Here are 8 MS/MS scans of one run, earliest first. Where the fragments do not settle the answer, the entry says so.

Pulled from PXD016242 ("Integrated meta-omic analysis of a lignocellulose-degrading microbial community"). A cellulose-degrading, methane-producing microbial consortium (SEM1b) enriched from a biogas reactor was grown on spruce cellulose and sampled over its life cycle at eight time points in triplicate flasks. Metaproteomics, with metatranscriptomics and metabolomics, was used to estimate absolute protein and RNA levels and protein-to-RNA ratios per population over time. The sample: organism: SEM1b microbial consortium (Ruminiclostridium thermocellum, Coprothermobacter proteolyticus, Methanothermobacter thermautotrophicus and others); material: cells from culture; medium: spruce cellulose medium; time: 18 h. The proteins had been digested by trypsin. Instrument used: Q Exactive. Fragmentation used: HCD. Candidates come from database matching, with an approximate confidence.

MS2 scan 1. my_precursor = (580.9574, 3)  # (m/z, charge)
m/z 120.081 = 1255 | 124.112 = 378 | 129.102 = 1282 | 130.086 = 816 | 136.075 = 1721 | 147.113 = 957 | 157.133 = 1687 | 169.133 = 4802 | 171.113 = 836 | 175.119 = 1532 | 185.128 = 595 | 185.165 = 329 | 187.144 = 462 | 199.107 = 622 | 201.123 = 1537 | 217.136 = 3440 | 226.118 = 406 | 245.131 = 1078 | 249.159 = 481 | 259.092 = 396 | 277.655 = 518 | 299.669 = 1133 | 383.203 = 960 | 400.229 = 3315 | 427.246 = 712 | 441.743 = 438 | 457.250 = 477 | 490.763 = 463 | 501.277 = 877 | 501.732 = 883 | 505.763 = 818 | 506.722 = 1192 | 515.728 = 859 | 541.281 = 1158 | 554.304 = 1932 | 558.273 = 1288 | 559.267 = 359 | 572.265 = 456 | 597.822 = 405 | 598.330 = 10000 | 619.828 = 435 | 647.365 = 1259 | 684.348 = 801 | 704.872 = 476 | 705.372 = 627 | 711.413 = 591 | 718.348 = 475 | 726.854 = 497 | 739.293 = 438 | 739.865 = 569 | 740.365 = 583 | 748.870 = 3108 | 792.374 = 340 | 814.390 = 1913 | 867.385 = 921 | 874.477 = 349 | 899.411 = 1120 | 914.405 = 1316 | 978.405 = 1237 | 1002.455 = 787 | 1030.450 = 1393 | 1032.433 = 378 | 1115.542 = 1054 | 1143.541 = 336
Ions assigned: 136.075 is imm. Y | 171.113 is PT-CO internal | 175.119 is y1 | 199.107 is PT internal | 217.136 is a2 | 226.118 is PQ internal | 245.131 is b2 | 259.092 is EE internal | 299.669 is y5 2+ | 383.203 is y3-NH3 | 400.229 is y3 | 501.277 is y4 | 506.722 is b8-H2O 2+ | 515.728 is b8 2+ | 572.265 is b9 2+ | 598.330 is y5 | 619.828 is y10 2+ | 684.348 is y11 2+ | 711.413 is y6 | 739.293 is b6 | 739.865 is y12-H2O 2+ | 740.365 is y12-H2O 2+ 13C | 748.870 is y12 2+ | 814.390 is y13 2+ | 867.385 is b7 | 874.477 is y7 | 1002.455 is a8 | 1030.450 is b8 | 1115.542 is a9 | 1143.541 is b9
Leading candidate: LMEEVDKYIPTPQR with a sodium ion in place of a proton (+21.982 Da); the site is not settled (90%)

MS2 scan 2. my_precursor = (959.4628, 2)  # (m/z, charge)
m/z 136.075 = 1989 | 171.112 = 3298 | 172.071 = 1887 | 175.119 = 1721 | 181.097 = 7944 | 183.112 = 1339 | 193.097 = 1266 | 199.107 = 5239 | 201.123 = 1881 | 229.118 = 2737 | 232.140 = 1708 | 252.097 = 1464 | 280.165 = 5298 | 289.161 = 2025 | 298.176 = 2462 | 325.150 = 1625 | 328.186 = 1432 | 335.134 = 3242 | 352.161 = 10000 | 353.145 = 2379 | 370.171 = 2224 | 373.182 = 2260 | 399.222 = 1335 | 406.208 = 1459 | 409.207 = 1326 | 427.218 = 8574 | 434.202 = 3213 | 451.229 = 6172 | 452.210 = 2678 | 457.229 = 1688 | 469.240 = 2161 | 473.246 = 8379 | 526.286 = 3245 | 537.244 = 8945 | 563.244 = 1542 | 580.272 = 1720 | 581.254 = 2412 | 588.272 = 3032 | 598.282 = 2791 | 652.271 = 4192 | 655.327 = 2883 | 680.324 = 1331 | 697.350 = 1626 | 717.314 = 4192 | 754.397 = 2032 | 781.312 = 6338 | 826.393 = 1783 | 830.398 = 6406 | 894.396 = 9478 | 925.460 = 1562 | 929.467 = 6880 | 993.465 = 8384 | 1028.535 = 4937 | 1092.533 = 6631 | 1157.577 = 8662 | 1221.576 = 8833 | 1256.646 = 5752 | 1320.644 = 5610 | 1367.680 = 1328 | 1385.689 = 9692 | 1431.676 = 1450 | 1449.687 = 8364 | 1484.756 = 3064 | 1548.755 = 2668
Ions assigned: 172.071 is b2 | 175.119 is y1 | 232.140 is y2 | 252.097 is b3-NH3 | 280.165 is PTV-H2O internal | 298.176 is PTV internal | 352.161 is b4-H2O | 353.145 is b4-NH3 | 370.171 is b4 | 427.218 is PTVE internal | 451.229 is b5-H2O | 452.210 is b5-NH3 | 469.240 is b5 | 473.246 is y5-CH4SO | 537.244 is y5 | 580.272 is b6-H2O | 581.254 is b6-NH3 | 588.272 is y6-CH4SO | 598.282 is b6 | 652.271 is y6 | 717.314 is y7-CH4SO | 781.312 is y7 | 830.398 is y8-CH4SO | 894.396 is y8 | 1256.646 is y12-CH4SO | 1320.644 is y12 | 1385.689 is y13-CH4SO | 1431.676 is y13-H2O | 1449.687 is y13 | 1484.756 is y14-CH4SO | 1548.755 is y14
Leading candidate: GNPTVEAE(me)VILEDGTM(ox)GR (55%); alternatively GNPTVEAE(me)IVLEDGTM(ox)GR (30%)

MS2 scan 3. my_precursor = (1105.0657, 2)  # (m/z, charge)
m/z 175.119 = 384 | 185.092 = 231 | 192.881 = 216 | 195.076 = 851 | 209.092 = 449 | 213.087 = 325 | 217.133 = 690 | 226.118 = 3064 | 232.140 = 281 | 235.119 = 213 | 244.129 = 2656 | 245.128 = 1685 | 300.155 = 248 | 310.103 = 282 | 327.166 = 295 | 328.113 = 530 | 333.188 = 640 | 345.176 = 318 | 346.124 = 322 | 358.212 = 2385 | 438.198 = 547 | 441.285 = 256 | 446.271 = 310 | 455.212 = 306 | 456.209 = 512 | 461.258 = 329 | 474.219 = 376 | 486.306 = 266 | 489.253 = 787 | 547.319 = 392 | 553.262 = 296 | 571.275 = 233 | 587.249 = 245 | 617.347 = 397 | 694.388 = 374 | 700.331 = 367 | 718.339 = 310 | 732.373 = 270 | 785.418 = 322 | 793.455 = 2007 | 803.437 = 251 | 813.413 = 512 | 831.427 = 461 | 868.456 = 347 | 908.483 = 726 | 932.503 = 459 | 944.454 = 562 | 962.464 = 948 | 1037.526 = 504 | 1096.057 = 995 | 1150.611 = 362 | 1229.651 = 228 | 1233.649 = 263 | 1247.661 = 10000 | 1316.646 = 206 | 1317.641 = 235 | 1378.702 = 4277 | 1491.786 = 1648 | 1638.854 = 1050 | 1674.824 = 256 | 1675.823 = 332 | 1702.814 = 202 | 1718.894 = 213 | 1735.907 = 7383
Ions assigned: no ion series assigned
Leading candidate: no reliable match

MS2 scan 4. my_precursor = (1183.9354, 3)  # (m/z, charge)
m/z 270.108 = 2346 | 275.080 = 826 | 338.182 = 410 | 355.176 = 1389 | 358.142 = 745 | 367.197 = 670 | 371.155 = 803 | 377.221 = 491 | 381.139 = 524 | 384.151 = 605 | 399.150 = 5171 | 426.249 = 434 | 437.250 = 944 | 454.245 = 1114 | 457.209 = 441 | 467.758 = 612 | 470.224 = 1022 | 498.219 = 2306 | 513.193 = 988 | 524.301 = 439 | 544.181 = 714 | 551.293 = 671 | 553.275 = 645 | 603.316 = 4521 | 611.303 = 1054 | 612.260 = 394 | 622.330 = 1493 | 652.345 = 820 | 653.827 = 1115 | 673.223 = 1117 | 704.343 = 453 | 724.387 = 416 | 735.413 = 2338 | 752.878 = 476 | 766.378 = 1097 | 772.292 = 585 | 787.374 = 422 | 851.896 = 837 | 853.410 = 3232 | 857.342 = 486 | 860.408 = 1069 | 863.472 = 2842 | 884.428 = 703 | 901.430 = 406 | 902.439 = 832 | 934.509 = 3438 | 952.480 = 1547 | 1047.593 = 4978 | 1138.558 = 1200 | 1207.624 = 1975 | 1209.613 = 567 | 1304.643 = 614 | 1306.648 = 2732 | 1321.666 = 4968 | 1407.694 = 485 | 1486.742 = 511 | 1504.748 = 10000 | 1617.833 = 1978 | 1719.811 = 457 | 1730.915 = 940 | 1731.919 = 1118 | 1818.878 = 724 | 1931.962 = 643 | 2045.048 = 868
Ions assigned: 270.108 is PGD internal | 275.080 is C(cam)N internal | 338.182 is b3 | 355.176 is PAW internal | 358.142 is PEM internal | 367.197 is PTPA internal | 377.221 is y3 | 384.151 is NPGD internal | 399.150 is PGDE internal | 437.250 is b4 | 454.245 is PAWV internal | 457.209 is PEMV internal | 467.758 is b9 2+ | 498.219 is PGDEV internal | 524.301 is b10 2+ | 551.293 is b5 | 553.275 is PTPAW internal | 603.316 is y5 | 611.303 is PGDEVI internal | 622.330 is b6 | 652.345 is PTPAWV internal | 653.827 is y11 2+ | 704.343 is PAWVSY internal | 735.413 is b7 | 752.878 is y13 2+ | 766.378 is y6 | 787.374 is b15-NH3 2+ | 851.896 is b16-NH3 2+ | 853.410 is y7 | 860.408 is b16 2+ | 863.472 is b8 | 901.430 is b17-NH3 2+ | 934.509 is b9 | 952.480 is y8 | 1047.593 is b10 | 1138.558 is y9 | 1207.624 is b11 | 1304.643 is b12-NH3 | 1306.648 is y11 | 1321.666 is b12 | 1407.694 is y12 | 1486.742 is y13-H2O | 1504.748 is y13 | 1617.833 is y14 | 1719.811 is b16 | 1730.915 is y15 | 1731.919 is y15 13C | 1818.878 is b17 | 1931.962 is b18 | 2045.048 is b19
Leading candidate: HSLVNALQAIC(cam)NPGDEVIIPTPAWVSYPEMVK at M+1 (99%)

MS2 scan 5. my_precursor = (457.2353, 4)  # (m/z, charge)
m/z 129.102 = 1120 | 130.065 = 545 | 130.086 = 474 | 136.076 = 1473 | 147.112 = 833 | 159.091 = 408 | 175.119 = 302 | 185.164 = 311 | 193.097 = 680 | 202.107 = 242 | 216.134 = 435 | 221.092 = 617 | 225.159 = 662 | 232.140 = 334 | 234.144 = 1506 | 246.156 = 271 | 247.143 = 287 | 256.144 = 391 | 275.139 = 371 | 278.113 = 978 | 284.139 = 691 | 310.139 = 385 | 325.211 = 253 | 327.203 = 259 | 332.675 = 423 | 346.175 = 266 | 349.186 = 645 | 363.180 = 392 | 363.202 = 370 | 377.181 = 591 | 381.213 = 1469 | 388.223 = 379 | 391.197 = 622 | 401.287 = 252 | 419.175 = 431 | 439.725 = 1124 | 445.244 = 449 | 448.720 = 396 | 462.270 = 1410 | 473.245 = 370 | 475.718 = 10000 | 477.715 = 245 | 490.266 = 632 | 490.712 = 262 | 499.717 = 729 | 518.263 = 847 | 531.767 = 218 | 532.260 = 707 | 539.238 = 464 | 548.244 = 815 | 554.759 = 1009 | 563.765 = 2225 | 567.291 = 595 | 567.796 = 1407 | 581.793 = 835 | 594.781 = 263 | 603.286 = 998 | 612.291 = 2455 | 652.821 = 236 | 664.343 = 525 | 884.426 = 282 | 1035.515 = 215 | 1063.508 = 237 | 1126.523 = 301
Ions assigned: 129.102 is y1-H2O | 130.086 is y1-NH3 | 136.076 is imm. Y | 147.112 is y1 | 159.091 is imm. W | 216.134 is y2-H2O | 234.144 is y2 | 278.113 is GYG internal | 332.675 is y5 2+ | 363.202 is y3-H2O | 377.181 is GYGV internal | 381.213 is y3 | 391.197 is b4 | 462.270 is a5 | 490.266 is b5 | 554.759 is y9-H2O 2+ | 563.765 is y9 2+ | 567.291 is y4 | 603.286 is y10-H2O 2+ | 612.291 is y10 2+ | 664.343 is y5 | 1035.515 is a10 | 1063.508 is b10 | 1126.523 is y9
Leading candidate: LGYGVLPPDLVPWFSK and a calcium ion in place of two protons (+37.947 Da), position not fixed by the fragments (90%)

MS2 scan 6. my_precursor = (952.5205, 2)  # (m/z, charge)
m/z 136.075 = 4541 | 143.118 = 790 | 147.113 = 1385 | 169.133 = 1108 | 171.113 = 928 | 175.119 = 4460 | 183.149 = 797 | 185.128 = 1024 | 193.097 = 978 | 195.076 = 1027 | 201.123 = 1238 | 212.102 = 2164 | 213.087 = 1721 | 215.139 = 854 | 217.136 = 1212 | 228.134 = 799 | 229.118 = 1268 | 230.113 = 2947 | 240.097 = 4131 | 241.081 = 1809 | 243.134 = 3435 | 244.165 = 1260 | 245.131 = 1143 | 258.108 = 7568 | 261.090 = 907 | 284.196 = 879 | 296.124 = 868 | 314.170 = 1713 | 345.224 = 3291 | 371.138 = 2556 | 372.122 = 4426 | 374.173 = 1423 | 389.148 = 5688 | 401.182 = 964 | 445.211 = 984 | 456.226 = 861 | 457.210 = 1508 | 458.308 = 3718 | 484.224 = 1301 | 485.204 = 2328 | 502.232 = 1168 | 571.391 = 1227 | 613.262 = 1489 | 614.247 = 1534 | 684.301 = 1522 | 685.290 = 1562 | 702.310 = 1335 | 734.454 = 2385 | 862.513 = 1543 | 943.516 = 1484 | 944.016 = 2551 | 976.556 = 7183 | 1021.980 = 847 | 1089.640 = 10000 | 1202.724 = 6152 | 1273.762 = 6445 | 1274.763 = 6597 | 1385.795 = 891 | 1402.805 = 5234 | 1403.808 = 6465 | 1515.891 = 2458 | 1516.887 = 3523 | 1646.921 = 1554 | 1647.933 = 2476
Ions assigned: no ion series assigned
Leading candidate: no reliable match

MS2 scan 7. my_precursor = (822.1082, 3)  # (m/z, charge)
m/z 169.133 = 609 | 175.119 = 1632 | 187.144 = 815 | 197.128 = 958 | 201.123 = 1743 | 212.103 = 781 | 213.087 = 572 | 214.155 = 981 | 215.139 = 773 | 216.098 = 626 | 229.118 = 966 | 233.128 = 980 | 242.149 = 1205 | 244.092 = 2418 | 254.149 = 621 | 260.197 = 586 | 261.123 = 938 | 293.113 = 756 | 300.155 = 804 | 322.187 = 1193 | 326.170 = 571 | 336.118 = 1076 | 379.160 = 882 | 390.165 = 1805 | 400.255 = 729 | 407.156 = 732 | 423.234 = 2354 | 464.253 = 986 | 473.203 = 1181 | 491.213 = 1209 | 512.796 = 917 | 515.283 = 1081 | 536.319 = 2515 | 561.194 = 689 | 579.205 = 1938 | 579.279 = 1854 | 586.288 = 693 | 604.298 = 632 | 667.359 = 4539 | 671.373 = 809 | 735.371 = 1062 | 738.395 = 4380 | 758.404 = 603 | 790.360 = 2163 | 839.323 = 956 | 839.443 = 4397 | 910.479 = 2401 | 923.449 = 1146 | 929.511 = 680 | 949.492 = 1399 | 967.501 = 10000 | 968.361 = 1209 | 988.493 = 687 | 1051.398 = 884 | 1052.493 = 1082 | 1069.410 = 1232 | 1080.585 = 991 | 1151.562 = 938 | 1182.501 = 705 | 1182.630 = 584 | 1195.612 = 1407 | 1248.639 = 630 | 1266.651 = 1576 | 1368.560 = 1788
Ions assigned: 214.155 is a2 | 242.149 is b2 | 260.197 is y2 | 400.255 is y4-CH4SO | 464.253 is y4 | 515.283 is y5-CH4SO | 579.279 is y5 | 671.373 is y7-CH4SO | 735.371 is y7 | 758.404 is y8-CH4SO | 923.449 is y9 | 929.511 is b8 | 988.493 is y10-CH4SO | 1052.493 is y10 | 1151.562 is y11
Leading candidate: QILMTLQTIASLVETSGVN(deam)GM(ox)LK (90%)

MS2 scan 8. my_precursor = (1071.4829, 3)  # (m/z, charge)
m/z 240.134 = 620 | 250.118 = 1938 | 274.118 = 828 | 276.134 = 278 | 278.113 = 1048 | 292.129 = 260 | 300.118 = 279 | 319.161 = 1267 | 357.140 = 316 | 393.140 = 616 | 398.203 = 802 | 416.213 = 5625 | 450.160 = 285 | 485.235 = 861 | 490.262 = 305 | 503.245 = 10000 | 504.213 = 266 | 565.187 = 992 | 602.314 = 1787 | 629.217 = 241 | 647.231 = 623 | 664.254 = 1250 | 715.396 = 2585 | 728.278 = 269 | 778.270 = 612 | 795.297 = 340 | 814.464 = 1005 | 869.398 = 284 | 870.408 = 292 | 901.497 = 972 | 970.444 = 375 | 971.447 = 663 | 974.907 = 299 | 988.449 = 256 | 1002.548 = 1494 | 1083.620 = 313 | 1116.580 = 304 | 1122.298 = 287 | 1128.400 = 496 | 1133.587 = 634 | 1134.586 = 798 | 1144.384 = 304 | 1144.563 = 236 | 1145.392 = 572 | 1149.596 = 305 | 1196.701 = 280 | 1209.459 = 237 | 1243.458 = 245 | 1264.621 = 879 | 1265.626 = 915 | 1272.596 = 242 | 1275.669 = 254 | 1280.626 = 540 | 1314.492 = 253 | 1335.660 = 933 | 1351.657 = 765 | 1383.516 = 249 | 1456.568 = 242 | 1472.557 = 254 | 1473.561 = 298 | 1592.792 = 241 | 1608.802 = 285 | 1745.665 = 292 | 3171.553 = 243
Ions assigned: 250.118 is a2 | 274.118 is FGS-H2O internal | 276.134 is AFG internal | 278.113 is b2 | 292.129 is FGS internal | 300.118 is SPD internal | 319.161 is y3 | 357.140 is SPDG internal | 393.140 is b3 | 398.203 is y4-H2O | 416.213 is y4 | 450.160 is b4 | 485.235 is y5-H2O | 503.245 is y5 | 565.187 is b5 | 602.314 is y6 | 647.231 is b6-NH3 | 664.254 is b6 | 715.396 is y7 | 778.270 is b7-NH3 | 795.297 is b7 | 814.464 is y8 | 901.497 is y9 | 1002.548 is y10 | 1133.587 is y11 | 1134.586 is y11 13C | 1144.384 is b10 | 1145.392 is b10 13C | 1243.458 is b11 | 1264.621 is y12 | 1265.626 is y12 13C | 1314.492 is b12 | 1335.660 is y13 | 1383.516 is b13-H2O | 1472.557 is b14 | 1473.561 is b14 13C | 1592.792 is y16 | 1745.665 is b17-H2O
Leading candidate: NYDGDVMSDM(ox)VASAFGSLAMMTSVLVSPDGK at M+1 (99%)